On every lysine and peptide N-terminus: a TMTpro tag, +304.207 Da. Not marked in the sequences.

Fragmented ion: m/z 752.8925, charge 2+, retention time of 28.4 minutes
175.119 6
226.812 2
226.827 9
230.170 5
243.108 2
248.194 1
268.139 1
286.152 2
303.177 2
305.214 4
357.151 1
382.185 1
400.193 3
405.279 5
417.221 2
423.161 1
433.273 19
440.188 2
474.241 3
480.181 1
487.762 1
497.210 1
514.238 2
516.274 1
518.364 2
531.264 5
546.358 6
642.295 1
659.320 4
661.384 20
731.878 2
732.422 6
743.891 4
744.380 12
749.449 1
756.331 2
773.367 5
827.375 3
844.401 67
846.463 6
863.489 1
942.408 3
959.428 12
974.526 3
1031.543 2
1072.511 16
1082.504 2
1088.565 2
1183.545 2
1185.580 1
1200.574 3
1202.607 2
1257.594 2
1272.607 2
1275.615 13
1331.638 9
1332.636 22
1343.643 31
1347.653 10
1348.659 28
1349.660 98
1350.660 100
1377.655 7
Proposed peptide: QIDANQGGNQR
Confidence: confident
Other contenders: nothing close
Molecular formula: C54[13C]7H102N20[15N]2O22 | Calculated mass: 1503.7715 Da | Precursor error: -0.7 ppm | Matched intensity: 40% | Bonds covered: 10 of 10 | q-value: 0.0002
Ions assigned: 175.119 [y1], 303.177 [y2], 417.221 [y3], 474.241 [y4], 531.264 [y5], 659.320 [y6], 773.367 [y7], 844.401 [y8], 959.428 [y9], 1072.511 [y10], 433.273 [b1], 546.358 [b2], 661.384 [b3], 732.422 [b4], 846.463 [b5], 974.526 [b6], 1031.543 [b7], 1088.565 [b8], 1202.607 [b9], 286.152 [y2-NH3], 400.193 [y3-NH3], 514.238 [y5-NH3], 642.295 [y6-NH3], 756.331 [y7-NH3], 827.375 [y8-NH3], 942.408 [y9-NH3], 1185.580 [b9-NH3], 405.279 [a1], 518.364 [a2], 743.891 [precursor-H2O(2+)], 744.380 [precursor-NH3(2+)], 243.108 [internal-QGG], 357.151 [internal-NQGG], 305.214 [cleaved tag]

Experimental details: Digestion: trypsin. Data acquired on Orbitrap Fusion Lumos.